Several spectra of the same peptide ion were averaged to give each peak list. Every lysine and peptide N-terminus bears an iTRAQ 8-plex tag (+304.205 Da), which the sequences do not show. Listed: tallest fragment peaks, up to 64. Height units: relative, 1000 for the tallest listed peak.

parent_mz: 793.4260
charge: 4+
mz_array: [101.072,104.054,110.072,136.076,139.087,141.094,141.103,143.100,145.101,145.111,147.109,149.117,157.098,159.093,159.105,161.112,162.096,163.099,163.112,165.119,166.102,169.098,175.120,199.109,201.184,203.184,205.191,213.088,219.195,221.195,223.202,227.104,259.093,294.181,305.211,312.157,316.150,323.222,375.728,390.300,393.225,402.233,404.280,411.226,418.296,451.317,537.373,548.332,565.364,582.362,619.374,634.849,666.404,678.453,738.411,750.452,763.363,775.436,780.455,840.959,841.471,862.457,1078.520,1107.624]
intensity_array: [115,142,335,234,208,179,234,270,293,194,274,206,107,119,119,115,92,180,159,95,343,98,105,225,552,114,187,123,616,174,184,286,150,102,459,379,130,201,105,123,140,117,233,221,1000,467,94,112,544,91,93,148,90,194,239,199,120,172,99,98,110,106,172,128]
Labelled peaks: 451.32 y1 +K; 565.36 y2 +N; 666.40 y3 +T; 780.46 y4 +N; 548.33 b3 +TAA; 619.37 b4 +A; 1107.62 b9; 775.44 y12-NH3^2; 101.07 immonium Q; 104.05 immonium M; 305.21 intact tag
Candidate: TAAATTASQPEIASGSAMIVDLNTNK
How sure: very likely, 90%
Modified residues: only the fixed ones
Matched intensity: 18%
From protein: D-alanyl-D-alanine endopeptidase (pbpG, P0AFI5)
Position in protein: 27-52
Species: Escherichia coli
Residues whose order the peaks leave open: T1-A3, T5-Q9, P10-L22

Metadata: Species: Escherichia coli. The fragments were produced by HCD.